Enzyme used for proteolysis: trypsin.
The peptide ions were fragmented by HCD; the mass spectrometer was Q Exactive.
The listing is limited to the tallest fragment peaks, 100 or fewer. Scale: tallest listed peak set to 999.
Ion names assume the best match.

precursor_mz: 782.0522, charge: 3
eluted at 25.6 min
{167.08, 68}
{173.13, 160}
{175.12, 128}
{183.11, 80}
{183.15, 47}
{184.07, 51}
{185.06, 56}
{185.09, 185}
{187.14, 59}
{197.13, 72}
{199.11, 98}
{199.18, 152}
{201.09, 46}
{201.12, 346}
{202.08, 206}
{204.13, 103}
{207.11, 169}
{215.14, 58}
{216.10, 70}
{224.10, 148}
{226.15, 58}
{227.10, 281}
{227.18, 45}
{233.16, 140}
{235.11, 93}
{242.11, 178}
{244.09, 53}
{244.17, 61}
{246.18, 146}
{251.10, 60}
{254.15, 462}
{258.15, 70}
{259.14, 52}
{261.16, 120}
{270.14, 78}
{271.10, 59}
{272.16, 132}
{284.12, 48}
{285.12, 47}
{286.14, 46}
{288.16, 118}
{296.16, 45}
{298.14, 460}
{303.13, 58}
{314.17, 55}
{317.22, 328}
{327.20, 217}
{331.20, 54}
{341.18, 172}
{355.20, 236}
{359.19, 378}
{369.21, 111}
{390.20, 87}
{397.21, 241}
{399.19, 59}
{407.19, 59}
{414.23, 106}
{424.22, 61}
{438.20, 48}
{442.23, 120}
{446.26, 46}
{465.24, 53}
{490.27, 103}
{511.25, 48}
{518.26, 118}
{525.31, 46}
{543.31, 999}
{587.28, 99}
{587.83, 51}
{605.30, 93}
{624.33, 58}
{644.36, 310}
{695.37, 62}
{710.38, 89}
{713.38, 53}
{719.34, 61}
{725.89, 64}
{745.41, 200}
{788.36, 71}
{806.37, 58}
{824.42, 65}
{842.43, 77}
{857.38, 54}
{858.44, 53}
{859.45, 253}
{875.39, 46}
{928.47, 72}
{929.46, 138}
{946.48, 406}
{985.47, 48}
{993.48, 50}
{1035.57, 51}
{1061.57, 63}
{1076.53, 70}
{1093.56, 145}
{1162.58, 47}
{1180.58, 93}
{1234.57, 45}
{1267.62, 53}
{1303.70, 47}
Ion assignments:
* 543.31 = y5
* 254.15 = b3-H2O
* 298.14 = int. PEA
* 946.48 = y9
* 359.19 = b4
* 201.12 = int. SI
* 317.22 = y3
* 644.36 = y6
* 227.10 = int. PE
* 859.45 = y8
* 397.21 = int. PEAV
* 355.20 = int. PSGL
* 202.08 = int. SN
* 745.41 = y7
* 185.09 = int. SP
* 242.11 = int. PSG
* 341.18 = b4-H2O
* 207.11 = int. SF-CO
* 173.13 = int. SI-CO
* 224.10 = int. PSG-H2O
* 246.18 = y2
* 1093.56 = y10
* 929.46 = y9-NH3
* 272.16 = b3
* 518.26 = int. PSGLY
* 288.16 = int. SIS
* 199.11 = int. TP
* 1180.58 = y11
* 605.30 = int. PSGLYS
* 235.11 = int. SF
* 183.11 = int. SI-H2O
* 270.14 = int. SIS-H2O
* 842.43 = y8-NH3
* 928.47 = y9-H2O
* 1076.53 = y10-NH3
* 258.15 = int. SGL
* 216.10 = int. NT
* 167.08 = int. SP-H2O
* 695.37 = b8-H2O
* 244.17 = a3
* 251.10 = int. YS
* 399.19 = int. TPEA
* 303.13 = int. SNT
* 314.17 = y6-NH3^2+
* 331.20 = a4
* 1267.62 = y12
* 858.44 = b9-H2O
* 713.38 = b8
* 184.07 = int. SN-H2O
* 993.48 = y19^2+
* 1162.58 = y11-H2O
* 285.12 = int. SNT-H2O
* 201.09 = int. EA
* 525.31 = y5-H2O
* 446.26 = y4
Proposed peptides:
#1 ASISPSGLYSNSSFSNTTPEAVK	almost certain, 99%
Formula: C101H158N26O38; Explained intensity: 73%; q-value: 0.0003; Precursor neutral mass: 2343.135 Da